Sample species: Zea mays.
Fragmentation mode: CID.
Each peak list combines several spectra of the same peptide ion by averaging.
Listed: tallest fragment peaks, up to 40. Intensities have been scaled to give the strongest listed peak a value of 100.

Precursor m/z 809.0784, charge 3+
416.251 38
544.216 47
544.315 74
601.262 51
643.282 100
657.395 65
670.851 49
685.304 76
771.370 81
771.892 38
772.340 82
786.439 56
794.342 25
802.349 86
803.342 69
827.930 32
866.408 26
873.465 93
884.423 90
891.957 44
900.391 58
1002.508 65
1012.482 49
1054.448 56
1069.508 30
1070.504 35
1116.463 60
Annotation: y3 (416.251); y4 (544.315); y5 (657.395); y6 (786.439); y7 (873.465); y8 (1002.508); y12(2+) (670.851); y16(2+) (827.930); y17(2+) (891.957); b5 (544.216); b6 (643.282); b8 (884.423); b8-18 (866.408)
Likeliest peptide: EDVEAVQISGGPAGLESELQQLR (high)
Modified residues: none
Calculated monoisotopic mass: 2424.2132 Da
Intensity explained: 49%
Bonds covered: 11 of 22
Order taken from the database: E1-A5, S9-G11, P12-L15, Q21-R23